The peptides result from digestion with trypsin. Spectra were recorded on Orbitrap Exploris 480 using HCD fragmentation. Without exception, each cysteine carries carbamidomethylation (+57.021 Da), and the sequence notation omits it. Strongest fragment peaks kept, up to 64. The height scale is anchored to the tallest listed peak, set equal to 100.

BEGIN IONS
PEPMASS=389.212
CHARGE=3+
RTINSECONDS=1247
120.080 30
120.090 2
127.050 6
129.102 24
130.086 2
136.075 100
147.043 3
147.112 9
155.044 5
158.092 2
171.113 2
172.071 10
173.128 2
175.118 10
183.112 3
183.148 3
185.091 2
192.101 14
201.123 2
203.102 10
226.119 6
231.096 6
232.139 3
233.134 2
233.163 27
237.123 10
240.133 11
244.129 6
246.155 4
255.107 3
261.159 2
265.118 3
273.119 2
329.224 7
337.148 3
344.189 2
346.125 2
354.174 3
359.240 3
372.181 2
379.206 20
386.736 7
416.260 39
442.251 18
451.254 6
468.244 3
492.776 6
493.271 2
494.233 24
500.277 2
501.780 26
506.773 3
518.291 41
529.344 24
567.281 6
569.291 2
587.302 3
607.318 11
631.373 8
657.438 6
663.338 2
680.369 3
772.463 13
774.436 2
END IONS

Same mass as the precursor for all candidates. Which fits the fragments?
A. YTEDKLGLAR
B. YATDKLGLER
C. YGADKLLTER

Final answer: A, YTEDKLGLAR. Ion matches (b and y): 12 for A, 2 for B and 4 for C.

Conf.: almost certain
Fragment matches:
m/z 136.075: Imm-Y
m/z 158.092: y1-NH3
m/z 171.113: internal-LG
m/z 175.118: y1
m/z 203.102: internal-TE-CO
m/z 231.096: internal-TE
m/z 237.123: a2
m/z 244.129: internal-DK
m/z 246.155: y2
m/z 265.118: b2
m/z 329.224: y6 2+
m/z 346.125: internal-TED
m/z 359.240: y3
m/z 386.736: y7 2+
m/z 416.260: y4
m/z 442.251: y8-H2O 2+
m/z 451.254: y8 2+
m/z 492.776: y9-H2O 2+
m/z 493.271: y9-NH3 2+
m/z 501.780: y9 2+
m/z 529.344: y5
m/z 657.438: y6
m/z 772.463: y7